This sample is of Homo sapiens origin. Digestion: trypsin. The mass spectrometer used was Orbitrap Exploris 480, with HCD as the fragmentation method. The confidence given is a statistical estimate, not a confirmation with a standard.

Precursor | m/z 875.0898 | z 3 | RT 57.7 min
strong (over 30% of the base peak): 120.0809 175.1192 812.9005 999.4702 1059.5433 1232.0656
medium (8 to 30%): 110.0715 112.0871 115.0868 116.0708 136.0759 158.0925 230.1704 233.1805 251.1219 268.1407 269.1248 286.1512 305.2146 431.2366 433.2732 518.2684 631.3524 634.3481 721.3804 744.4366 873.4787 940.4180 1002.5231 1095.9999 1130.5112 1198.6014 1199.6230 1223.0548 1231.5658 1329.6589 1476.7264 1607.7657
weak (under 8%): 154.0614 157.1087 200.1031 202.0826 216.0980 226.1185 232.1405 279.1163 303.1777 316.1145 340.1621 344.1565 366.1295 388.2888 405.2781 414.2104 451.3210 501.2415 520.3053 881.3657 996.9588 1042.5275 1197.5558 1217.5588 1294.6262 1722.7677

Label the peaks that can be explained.
| m/z | ion |
|---|---|
| 175.1192 | y1 +R |
| 303.1777 | y2 +Q |
| 431.2366 | y4 +GA |
| 518.2684 | y5 +S |
| 631.3524 | y6 +L |
| 744.4366 | y7 +I |
| 873.4787 | y8 +E |
| 1002.5231 | y9 +E |
| 1059.5433 | y10 +G |
| 812.9005 | y14^2 |
| 1095.9999 | y19^2 |
| 433.2732 | b1 +[TMTpro]-Q |
| 520.3053 | b2 +S |
| 634.3481 | b3 +N |
| 721.3804 | b4 +S |
| 999.4702 | b6 +YD |
| 1130.5112 | b7 +M |
| 940.4180 | b13^2 |
| 996.9588 | b14^2 +I |
| 157.1087 | y1-18 |
| 158.0925 | y1-17 |
| 286.1512 | y2-17 |
| 414.2104 | y4-17 |
| 501.2415 | y5-17 |
| 251.1219 | y5-17^2 |
| 1329.6589 | y12-17 |
| 1476.7264 | y13-17 |
| 1607.7657 | y14-17 |
| 405.2781 | a1 |
| 200.1031 | internal AQ |
| 202.0826 | internal SN |
| 216.0980 | internal SGA |
| 279.1163 | internal MF |
| 316.1145 | internal GEE |
| 344.1565 | internal SGAQ |
| 366.1295 | internal SYD |
| 112.0871 | imm(R-17) |
| 120.0809 | imm(F) |
| 136.0759 | imm(Y) |
| 305.2146 | intact tag |

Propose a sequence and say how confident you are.
[TMTpro]-QSNSYDMFMRGEEILSGAQR
Reliability: 99%

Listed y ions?
y1, y2, y4, y5, y6, y7, y8, y9, y10, y14 and y19.

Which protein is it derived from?
Aspartate--tRNA ligase, cytoplasmic (DARS1, P14868), residues 412 to 431.

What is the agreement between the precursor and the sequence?
The expected m/z is 875.0903, making the error -0.6 ppm.

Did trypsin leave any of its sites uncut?
Number missed: 1, directly after R10.